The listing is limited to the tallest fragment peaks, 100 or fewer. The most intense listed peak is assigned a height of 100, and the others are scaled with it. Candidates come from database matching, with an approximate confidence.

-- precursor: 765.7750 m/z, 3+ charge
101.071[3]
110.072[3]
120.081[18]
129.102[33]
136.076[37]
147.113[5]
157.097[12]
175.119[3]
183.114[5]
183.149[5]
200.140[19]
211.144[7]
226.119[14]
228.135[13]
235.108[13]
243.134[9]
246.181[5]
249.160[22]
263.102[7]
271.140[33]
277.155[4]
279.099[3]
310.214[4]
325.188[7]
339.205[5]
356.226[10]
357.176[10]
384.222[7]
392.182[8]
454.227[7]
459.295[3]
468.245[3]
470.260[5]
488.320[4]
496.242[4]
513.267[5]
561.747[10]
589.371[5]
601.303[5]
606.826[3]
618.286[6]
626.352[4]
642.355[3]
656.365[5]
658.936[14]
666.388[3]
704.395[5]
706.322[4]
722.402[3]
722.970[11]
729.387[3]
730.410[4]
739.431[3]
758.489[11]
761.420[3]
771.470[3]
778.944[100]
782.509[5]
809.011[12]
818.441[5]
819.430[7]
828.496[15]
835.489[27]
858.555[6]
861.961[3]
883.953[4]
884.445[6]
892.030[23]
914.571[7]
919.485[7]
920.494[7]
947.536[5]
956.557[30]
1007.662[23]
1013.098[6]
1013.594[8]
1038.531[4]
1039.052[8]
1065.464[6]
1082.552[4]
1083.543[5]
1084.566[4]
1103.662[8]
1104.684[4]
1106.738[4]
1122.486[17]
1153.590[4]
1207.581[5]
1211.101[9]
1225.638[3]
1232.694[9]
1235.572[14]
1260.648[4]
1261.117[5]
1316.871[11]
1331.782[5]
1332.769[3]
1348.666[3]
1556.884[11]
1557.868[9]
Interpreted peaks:
y_1+ +K 147.113
y_2+ +V 246.181
y_4+ +NV 459.295
y_7+ +ALQ 771.470
y_8+ +G 828.496
y_10+ +FK 1103.662
y_11+ +E 1232.694
y_12+ +V 1331.782
y_12++ 666.388
y_13++ +Q 730.410
y_14+ +P 1556.884
y_14++ 778.944
y_15++ +L 835.489
y_16++ +L 892.030
y_17++ +E 956.557
y_18++ +L 1013.098
b_2+ +GV 157.097
b_3+ +N 271.140
b_4+ +L 384.222
b_5+ +E 513.267
b_6+ +L 626.352
b_7+ +L 739.431
b_5-NH3+ 496.242
b_7-NH3+ 722.402
b_9-NH3+ 947.536
a_2+ 129.102
internal LP-CO 183.149
internal NL-CO 200.140
internal LP 211.144
internal PQ 226.119
internal NL 228.135
internal LE 243.134
internal PQV 325.188
internal LPQ 339.205
internal NLE 357.176
internal PQVE 454.227
internal NLEL 470.260
internal PQVEF 601.303
Q immonium 101.071
F immonium 120.081
y_18++ iso1 1013.594
Candidates:
1. GVNLELLPQVEFKGALQNVVK, 0.99
Bond coverage: 15 of 20
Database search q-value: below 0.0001
Probably co-isolated: LYDFVDDNPLVHFKEAAYTNDTSIIR (4+), giving y_1+ 175.119, b_2+ 277.155, b_3+ 392.182, y_4+ 488.320, y_5+ 589.371, y_6+ 704.395, y_7+ 818.441, y_8+ 919.485, y_9+ 1082.552, y_10+ 1153.590

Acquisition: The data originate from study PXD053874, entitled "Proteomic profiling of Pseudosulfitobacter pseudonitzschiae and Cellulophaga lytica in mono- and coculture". Species listed for the study: Cellulophaga lytica and Pseudosulfitobacter pseudonitzschiae. The proteins were cleaved with trypsin. MS instrument: Orbitrap Exploris 480 | fragmentation: HCD.